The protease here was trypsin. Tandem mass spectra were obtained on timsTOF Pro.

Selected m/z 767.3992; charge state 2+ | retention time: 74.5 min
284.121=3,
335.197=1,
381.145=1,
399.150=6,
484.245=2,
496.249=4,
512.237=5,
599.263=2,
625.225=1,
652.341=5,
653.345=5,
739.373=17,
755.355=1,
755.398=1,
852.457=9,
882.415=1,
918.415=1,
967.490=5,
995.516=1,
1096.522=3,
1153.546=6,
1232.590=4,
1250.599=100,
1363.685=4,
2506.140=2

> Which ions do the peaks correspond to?
y4 (496.249), y6 (652.341), y7 (739.373), y8 (852.457), y9 (967.490), y9 2+ (484.245), y10 (1096.522), y11 (1153.546), y12 (1250.599), y13 (1363.685), y12-H2O (1232.590), internal PGED (399.150), internal PGEDL (512.237), internal PGEDLS (599.263)

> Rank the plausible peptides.
LGIPGEDLSGVYSAR [99%]